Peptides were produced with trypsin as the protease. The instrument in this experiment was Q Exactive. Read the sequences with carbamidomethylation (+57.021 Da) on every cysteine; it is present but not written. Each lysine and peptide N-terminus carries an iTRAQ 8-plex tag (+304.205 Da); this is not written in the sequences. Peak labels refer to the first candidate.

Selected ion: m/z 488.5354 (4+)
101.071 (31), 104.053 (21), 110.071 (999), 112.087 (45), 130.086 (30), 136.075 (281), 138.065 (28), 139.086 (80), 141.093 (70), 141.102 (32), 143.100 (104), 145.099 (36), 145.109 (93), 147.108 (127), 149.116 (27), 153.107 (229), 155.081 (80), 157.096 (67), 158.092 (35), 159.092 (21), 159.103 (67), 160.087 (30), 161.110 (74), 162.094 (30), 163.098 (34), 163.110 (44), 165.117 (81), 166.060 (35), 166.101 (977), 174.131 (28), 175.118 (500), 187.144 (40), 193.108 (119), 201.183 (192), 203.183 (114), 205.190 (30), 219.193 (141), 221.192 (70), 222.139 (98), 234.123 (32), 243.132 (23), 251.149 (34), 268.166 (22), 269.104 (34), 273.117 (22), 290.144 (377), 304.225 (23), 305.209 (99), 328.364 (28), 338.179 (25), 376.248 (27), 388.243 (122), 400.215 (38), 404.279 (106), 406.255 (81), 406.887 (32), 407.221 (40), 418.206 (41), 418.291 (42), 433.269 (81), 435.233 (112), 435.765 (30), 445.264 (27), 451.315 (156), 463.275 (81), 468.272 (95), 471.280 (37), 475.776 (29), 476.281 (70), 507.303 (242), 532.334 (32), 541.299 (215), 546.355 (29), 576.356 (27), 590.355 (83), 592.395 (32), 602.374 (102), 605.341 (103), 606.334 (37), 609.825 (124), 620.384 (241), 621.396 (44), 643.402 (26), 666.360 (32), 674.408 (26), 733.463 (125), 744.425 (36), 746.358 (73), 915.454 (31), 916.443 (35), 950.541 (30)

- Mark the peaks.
  175.12: y1
290.14: y2
950.54: y5
475.78: y5²⁺
541.30: y6²⁺
609.83: y7²⁺
406.89: y7³⁺
666.36: y8²⁺
406.26: b1
507.30: b2
620.38: b3
733.46: b4
435.77: b5²⁺
158.09: y1-NH3
273.12: y2-NH3
602.37: b3-H2O
592.40: a3
104.05: imm. M
110.07: imm. H
112.09: imm. R-NH3
305.21: cleaved tag
407.22: y7³⁺ isotope

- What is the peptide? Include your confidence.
  TTLLHMLKDDR [99%]

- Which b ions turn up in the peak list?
  b1, b2, b3, b4 and b5.

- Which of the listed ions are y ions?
  y1, y2, y5, y6, y7 and y8.

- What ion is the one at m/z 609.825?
  What appears at m/z 609.825 is y7²⁺, namely the last 7 residues (HMLKDDR), charge 2+.

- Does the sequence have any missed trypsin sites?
  Yes, 1; the enzyme did not cut after K8.